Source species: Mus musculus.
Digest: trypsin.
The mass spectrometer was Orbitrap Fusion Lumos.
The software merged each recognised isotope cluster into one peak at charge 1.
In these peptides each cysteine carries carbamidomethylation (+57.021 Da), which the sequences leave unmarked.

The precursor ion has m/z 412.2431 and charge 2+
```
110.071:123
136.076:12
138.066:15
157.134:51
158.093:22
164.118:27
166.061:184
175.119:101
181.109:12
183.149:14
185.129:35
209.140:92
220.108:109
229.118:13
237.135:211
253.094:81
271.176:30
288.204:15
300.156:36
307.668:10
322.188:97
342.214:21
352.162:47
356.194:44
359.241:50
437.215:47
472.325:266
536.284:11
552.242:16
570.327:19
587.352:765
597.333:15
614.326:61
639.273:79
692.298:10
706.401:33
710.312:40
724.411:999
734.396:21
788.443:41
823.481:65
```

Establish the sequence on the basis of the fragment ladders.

The precursor is at m/z 412.2431, its charge is 2+, and its neutral mass is 822.472 Da.

With water plus a proton (19.018) as the starting point, the y ladder from the C-terminus reads:
y1 175.119: +156.101 = R
y2 288.204: +113.085 = L/I
y3 359.241: +71.037 = A
y4 472.325: +113.084 = L/I
y5 587.352: +115.027 = D
y6 724.411: +137.059 = H
Remainder from the last y ion to MH+: 99.07 = V

b series from the N-terminal end, starting value H+ (1.007):
b2 237.135: +236.128 = a gap (could be H + V, in either order)
b3 352.162: +115.027 = D
b5 536.284: +184.122 = a gap (could be A + L/I, in either order)
Mass difference, last b ion to MH+ minus H2O: 269.18 = a gap (could be L/I + R, in either order)

The matching peptide is VHDLALR; 822.471 Da is its calculated mass. The masses do not tell L from I, so that choice is not read from the ladders.

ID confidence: confident, 99%
Peak assignments: immonium H (110.071), int LA-CO (157.134), y1-NH3 (158.093), y1 (175.119), int LA (185.129), a2 (209.140), int DL (229.118), b2 (237.135), int HD (253.094), y2-NH3 (271.176), y2 (288.204), int DLA (300.156), y3-NH3 (342.214), b3 (352.162), y3 (359.241), int HDLA (437.215), y4 (472.325), b5 (536.284), y5-NH3 (570.327), y5 (587.352), y6-H2O (706.401), y6 (724.411), parent (823.481)